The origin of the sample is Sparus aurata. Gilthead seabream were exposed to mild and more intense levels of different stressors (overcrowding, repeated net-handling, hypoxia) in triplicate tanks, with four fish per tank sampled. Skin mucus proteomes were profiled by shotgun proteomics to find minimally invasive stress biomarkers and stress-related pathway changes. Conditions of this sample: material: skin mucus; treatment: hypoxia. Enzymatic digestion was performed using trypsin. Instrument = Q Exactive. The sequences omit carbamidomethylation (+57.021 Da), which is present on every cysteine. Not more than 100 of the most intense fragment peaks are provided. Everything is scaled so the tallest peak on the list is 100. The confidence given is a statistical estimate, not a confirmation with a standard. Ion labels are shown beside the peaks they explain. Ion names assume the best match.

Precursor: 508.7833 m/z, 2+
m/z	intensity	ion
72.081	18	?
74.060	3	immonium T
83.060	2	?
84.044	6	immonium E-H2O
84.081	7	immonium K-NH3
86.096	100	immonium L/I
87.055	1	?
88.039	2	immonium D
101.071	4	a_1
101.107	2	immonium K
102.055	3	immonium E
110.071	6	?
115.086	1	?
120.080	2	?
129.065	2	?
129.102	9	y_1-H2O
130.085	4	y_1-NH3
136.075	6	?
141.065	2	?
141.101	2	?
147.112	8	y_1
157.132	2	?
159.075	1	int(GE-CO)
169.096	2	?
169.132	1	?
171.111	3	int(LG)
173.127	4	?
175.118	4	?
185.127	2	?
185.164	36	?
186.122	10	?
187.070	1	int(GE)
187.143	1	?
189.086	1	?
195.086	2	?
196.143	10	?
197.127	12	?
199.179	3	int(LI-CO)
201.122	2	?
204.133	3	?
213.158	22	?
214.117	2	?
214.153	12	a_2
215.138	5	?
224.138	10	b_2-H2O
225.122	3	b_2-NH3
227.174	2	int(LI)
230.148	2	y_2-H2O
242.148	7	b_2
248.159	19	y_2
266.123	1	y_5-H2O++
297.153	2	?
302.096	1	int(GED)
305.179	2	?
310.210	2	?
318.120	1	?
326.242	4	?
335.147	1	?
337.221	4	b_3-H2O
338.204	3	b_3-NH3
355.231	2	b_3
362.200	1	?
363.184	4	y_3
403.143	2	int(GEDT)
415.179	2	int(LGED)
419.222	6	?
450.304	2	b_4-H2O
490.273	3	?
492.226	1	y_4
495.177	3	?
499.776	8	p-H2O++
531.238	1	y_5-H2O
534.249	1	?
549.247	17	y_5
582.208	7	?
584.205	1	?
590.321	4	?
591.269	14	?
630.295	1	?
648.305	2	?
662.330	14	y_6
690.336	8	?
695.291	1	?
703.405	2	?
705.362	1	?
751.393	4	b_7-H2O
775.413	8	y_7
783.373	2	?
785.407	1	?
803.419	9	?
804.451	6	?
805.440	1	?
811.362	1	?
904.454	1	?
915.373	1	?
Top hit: QLILGEDTK
Confidence in the match: 99%
Other candidates: none
Modified residues: none
Calculated mass: 1015.5550 Da
Share of listed intensity explained: 53%
Protein match: Calpain 12 (capn12, A0A671VZW4)
Location: 613-621